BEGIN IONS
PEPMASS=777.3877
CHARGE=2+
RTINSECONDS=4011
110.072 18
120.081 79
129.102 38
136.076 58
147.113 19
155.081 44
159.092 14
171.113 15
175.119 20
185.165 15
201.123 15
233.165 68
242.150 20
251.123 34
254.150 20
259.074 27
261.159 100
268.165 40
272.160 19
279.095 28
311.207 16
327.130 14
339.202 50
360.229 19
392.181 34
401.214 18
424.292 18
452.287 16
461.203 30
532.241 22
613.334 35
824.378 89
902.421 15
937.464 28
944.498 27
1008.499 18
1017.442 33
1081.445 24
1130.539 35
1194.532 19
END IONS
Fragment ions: 147.113 y(1) | 824.378 y(7) | 937.464 y(8) | 1008.499 y(9) | 129.102 y(1)-H2O | 251.123 a(2) | 242.150 internal GLA | 268.165 internal PGL | 327.130 internal PND | 339.202 internal PGLA | 452.287 internal PGLAL | 120.081 F immonium | 136.076 Y immonium
Peptide: MFPGLALPNDTYSK (probable)
Modifications: none
Theoretical neutral mass: 1552.7596 Da
Mass error: +0.8 ppm
Intensity explained: 40%

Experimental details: The sample is from Drosophila melanogaster. The protein sample was treated with trypsin for digestion. Which instrument and fragmentation? Q Exactive and HCD.